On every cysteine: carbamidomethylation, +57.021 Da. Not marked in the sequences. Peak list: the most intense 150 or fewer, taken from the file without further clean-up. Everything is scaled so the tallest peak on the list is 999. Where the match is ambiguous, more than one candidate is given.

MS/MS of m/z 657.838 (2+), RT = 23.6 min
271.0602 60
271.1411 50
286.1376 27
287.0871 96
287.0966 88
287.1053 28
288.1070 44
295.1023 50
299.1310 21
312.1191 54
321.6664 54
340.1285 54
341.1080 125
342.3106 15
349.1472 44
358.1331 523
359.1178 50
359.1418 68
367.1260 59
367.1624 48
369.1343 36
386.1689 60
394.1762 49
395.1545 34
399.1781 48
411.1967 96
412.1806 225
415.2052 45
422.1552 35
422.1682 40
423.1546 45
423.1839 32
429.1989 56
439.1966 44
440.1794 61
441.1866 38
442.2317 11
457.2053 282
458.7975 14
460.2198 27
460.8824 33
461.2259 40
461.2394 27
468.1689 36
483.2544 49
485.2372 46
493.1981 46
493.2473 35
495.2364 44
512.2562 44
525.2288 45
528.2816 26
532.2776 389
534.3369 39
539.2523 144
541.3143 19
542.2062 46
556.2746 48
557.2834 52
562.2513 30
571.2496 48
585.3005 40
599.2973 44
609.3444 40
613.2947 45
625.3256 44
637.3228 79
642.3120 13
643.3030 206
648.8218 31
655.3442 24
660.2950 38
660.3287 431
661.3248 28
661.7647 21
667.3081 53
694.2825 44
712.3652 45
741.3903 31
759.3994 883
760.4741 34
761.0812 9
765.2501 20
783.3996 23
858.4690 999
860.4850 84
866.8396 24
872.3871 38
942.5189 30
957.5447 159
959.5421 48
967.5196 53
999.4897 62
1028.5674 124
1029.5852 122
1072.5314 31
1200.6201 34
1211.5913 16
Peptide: NGDAVVVQAENAK
Confidence: 99%
PTMs: none
Elemental formula: C54H91N17O21
Calculated mass: 1313.6575 Da
Cleavages seen: 8 of 12
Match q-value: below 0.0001
Peak assignments:
- internal DAV, 286.14
- b3, 287.10
- y6-H2O^2+, 321.67
- b4-H2O, 340.13
- b4-NH3, 341.11
- b4, 358.13
- internal AENA, 386.17
- b5-H2O, 439.20
- b5-NH3, 440.18
- b5-NH3 13C, 441.19
- b5, 457.21
- y4, 461.24
- a6, 528.28
- y5, 532.28
- b6-NH3, 539.25
- b6, 556.27
- b7-H2O, 637.32
- y6-H2O, 642.31
- y6-NH3, 643.30
- p-H2O^2+, 648.82
- b7, 655.34
- y6, 660.33
- y7-H2O, 741.39
- y7, 759.40
- b8, 783.40
- y8, 858.47
- y9, 957.54
- y10, 1028.57
- y12, 1200.62

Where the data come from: Source organism: Flavobacterium johnsoniae. Recorded for this sample: medium: CYE medium. Protein digestion was performed with trypsin. The instrument used was timsTOF Pro.